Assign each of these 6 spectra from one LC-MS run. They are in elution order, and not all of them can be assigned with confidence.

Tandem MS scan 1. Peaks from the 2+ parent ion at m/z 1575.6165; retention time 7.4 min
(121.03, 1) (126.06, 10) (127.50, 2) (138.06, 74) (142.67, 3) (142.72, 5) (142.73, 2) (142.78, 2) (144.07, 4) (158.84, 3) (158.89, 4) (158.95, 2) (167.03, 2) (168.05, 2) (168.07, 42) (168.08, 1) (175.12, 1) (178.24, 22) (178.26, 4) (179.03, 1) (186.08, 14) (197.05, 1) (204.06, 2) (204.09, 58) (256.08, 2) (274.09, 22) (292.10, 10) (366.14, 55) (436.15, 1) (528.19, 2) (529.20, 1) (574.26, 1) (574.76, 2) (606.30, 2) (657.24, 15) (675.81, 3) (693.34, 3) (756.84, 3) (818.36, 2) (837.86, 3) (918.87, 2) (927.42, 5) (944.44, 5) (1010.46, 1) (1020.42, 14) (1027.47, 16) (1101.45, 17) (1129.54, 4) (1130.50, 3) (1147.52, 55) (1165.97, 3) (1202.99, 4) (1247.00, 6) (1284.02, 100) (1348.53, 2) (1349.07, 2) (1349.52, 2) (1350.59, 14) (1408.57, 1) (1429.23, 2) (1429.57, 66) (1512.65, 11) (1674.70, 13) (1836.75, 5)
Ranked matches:
- HN[Glycan:HexNAc4Hex5NeuAc2]STGC[Carbamidomethyl]LR selected as M+1, probability 90%
Assignments: 138.06 HexNAc fragment oxonium, 204.09 HexNAc oxonium, 1147.52 Y1, 366.14 HexHexNAc oxonium, 168.07 HexNAc-2H2O oxonium, 274.09 NeuAc-H2O oxonium, 657.24 HexHexNAcNeuAc oxonium, 186.08 HexNAc-H2O oxonium, 1350.59 Y2, 1674.70 Y4, 1512.65 Y3, 292.10 NeuAc oxonium, 1836.75 Y5, 944.44 Y0, 144.07 HexNAc fragment oxonium, 837.86 Y4(2+), 693.34 y6, 675.81 Y2(2+), 756.84 Y3(2+), 528.19 Hex2HexNAc oxonium, 574.76 Y1(2+) 13C, 606.30 y5, 918.87 Y5(2+), 574.26 Y1(2+), 175.12 y1

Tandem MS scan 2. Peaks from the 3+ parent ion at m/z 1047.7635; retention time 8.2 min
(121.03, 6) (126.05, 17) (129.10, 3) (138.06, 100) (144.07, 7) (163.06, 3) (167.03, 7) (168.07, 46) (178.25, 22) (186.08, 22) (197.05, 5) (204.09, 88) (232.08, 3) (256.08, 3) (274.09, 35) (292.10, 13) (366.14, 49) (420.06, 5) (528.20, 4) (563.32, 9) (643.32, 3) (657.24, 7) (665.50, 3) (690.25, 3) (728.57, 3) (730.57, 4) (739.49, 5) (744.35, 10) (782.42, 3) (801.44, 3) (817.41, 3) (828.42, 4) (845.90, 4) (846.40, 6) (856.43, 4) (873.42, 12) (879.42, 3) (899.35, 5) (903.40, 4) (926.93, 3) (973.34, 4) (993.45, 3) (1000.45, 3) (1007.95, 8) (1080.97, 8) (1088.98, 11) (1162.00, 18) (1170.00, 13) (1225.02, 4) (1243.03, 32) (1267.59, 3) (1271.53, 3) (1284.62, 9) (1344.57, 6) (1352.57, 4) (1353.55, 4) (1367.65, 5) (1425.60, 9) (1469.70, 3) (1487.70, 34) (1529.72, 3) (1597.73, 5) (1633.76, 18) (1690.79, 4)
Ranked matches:
- YKN[Glycan:HexNAc3Hex5Fuc1NeuAc1]NSDISSTR, probability 90%
Assignments: 138.06 HexNAc fragment oxonium, 204.09 HexNAc oxonium, 366.14 HexHexNAc oxonium, 168.07 HexNAc-2H2O oxonium, 274.09 NeuAc-H2O oxonium, 1487.70 Y1, 186.08 HexNAc-H2O oxonium, 1633.76 Y1+Fuc, 292.10 NeuAc oxonium, 1088.98 Y5(2+), 744.35 Y1(2+), 1284.62 Y0, 563.32 y5, 1007.95 Y4(2+), 657.24 HexHexNAcNeuAc oxonium, 144.07 HexNAc fragment oxonium, 846.40 Y2(2+) 13C, 845.90 Y2(2+), 528.20 Hex2HexNAc oxonium, 1690.79 Y2, 879.42 y8, 926.93 Y3(2+), 993.45 y9

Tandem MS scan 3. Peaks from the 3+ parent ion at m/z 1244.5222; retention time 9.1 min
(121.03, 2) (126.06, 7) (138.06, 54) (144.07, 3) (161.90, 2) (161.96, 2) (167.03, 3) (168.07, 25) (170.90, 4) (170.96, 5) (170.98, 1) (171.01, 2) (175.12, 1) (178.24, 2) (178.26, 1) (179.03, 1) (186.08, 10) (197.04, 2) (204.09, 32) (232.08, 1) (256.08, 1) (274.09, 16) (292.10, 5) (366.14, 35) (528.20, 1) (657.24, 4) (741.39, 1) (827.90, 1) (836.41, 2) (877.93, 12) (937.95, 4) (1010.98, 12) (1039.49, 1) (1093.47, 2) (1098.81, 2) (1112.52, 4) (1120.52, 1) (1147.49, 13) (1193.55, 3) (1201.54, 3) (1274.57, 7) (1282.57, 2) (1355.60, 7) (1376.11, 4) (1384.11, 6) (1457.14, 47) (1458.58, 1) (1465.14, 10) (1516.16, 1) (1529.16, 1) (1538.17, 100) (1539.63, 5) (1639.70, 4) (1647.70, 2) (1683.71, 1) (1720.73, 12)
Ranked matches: unknown

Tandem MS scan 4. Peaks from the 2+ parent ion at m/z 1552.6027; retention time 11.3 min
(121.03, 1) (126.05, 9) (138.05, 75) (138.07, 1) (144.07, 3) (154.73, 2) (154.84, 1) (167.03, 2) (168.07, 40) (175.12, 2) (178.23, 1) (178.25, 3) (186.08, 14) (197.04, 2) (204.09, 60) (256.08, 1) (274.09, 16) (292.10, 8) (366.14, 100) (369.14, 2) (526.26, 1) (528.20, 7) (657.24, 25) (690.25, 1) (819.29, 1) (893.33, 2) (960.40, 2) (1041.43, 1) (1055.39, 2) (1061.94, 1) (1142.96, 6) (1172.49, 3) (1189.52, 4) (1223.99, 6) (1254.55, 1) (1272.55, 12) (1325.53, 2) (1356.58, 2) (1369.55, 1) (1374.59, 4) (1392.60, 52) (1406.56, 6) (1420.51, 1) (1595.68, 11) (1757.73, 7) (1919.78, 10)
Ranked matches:
- EEQYN[Glycan:HexNAc4Hex5NeuAc1]STYR selected as M+1, probability 90%
Assignments: 366.14 HexHexNAc oxonium, 138.05 HexNAc fragment oxonium, 204.09 HexNAc oxonium, 1392.60 Y1, 168.07 HexNAc-2H2O oxonium, 657.24 HexHexNAcNeuAc oxonium, 274.09 NeuAc-H2O oxonium, 186.08 HexNAc-H2O oxonium, 1595.68 Y2, 1919.78 Y4, 292.10 NeuAc oxonium, 1757.73 Y3, 528.20 Hex2HexNAc oxonium, 1189.52 Y0, 144.07 HexNAc fragment oxonium, 960.40 Y4(2+), 175.12 y1, 369.14 b3-18, 1041.43 Y5(2+), 526.26 y4

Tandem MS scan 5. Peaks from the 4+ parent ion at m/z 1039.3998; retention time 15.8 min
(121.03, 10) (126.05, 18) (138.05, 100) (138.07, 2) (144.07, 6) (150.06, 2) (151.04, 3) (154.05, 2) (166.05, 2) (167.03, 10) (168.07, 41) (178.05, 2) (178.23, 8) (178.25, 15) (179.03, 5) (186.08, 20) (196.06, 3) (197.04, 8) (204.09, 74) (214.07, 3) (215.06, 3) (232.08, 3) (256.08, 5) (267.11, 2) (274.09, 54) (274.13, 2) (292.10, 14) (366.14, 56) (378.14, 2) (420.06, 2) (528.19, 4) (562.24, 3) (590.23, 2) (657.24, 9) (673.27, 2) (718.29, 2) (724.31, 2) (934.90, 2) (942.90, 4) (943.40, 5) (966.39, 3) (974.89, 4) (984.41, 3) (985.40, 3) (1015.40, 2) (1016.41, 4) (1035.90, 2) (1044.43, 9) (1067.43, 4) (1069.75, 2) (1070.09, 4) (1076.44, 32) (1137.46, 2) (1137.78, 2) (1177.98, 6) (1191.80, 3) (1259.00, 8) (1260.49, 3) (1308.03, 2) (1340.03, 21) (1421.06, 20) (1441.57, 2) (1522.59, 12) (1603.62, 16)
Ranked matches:
- HEEGHM[Oxidation]LN[Glycan:HexNAc4Hex5NeuAc2]C[Carbamidomethyl]TC[Carbamidomethyl]FGQGR selected as M+1, probability 90%
Assignments: 138.05 HexNAc fragment oxonium, 204.09 HexNAc oxonium, 366.14 HexHexNAc oxonium, 274.09 NeuAc-H2O oxonium, 168.07 HexNAc-2H2O oxonium, 1076.44 Y1(2+), 1340.03 Y4(2+), 1421.06 Y5(2+), 186.08 HexNAc-H2O oxonium, 292.10 NeuAc oxonium, 657.24 HexHexNAcNeuAc oxonium, 1259.00 Y3(2+), 144.07 HexNAc fragment oxonium, 1177.98 Y2(2+), 974.89 Y0(2+), 528.19 Hex2HexNAc oxonium, 985.40 y8, 562.24 a5, 267.11 b2, 590.23 b5, 673.27 b6-64, 378.14 b3-18, 724.31 y6

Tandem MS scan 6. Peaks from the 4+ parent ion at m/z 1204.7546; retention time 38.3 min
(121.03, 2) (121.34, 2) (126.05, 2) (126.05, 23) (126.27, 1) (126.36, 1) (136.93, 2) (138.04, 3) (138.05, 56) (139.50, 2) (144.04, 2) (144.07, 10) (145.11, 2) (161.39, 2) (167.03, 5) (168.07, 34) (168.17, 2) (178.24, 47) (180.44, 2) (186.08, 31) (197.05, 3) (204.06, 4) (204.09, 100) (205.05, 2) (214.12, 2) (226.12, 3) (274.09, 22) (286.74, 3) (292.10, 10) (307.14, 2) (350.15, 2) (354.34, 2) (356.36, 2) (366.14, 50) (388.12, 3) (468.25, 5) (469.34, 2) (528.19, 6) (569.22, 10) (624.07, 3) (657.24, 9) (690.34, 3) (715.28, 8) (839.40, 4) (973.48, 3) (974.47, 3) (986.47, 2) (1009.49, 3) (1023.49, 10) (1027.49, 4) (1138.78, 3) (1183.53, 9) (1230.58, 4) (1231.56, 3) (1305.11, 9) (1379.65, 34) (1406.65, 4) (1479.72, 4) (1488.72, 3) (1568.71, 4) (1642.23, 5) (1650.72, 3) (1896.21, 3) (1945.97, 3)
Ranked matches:
- N[Glycan:HexNAc5Hex5NeuAc2]VSC[Carbamidomethyl]PQLEVPVC[Carbamidomethyl]PSGFQLSC[Carbamidomethyl]K selected as M+2, probability 90%
Assignments: 204.09 HexNAc oxonium, 138.05 HexNAc fragment oxonium, 366.14 HexHexNAc oxonium, 168.07 HexNAc-2H2O oxonium, 1379.65 y12, 186.08 HexNAc-H2O oxonium, 274.09 NeuAc-H2O oxonium, 144.07 HexNAc fragment oxonium, 292.10 NeuAc oxonium, 1023.49 y9, 657.24 HexHexNAcNeuAc oxonium, 1305.11 Y1(2+), 1183.53 y10, 528.19 Hex2HexNAc oxonium, 468.25 int PQLE, 1027.49 b9, 1568.71 Y4(2+), 1406.65 Y2(2+), 839.40 y7, 973.48 y17(2+), 226.12 int PQ, 1009.49 b9-18, 690.34 y12(2+), 1945.97 y17, 214.12 b2, 307.14 y2

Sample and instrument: Organism of origin: Homo sapiens. Plasma IgG purified, digested by FASP (DTT reduction, IAA alkylation, trypsin), intact N-glycopeptides enriched with HILIC, label-free LC-MS/MS on Orbitrap Fusion Lumos (52 min gradient); pGlyco 2.0 and MaxQuant analysis. The proteins underwent trypsin digestion. Precursors were fragmented using HCD; instrument: Orbitrap Fusion Lumos.